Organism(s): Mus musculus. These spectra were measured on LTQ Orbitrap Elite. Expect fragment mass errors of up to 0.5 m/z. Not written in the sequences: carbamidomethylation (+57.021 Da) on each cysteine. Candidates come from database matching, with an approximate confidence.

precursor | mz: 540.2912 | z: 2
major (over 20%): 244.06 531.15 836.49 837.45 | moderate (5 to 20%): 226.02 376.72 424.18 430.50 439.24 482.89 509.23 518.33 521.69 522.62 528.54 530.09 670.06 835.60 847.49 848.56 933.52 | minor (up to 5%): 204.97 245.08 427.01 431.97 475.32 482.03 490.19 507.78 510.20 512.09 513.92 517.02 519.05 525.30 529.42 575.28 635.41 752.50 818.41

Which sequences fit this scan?
[Acetyl]-AVDPPKADPK - 0.95

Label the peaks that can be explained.
836.49 b8; 531.15 prec-H2O^2; 244.06 y2; 837.45 b8 M+1; 376.72 y7^2; 933.52 b9; 752.50 y7; 818.41 b8-H2O

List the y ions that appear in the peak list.
y2 and y7.

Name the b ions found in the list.
b8 and b9.

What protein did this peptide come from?
Neutral amino acid transporter B(0) (Slc1a5, P51912), residues 2 to 11.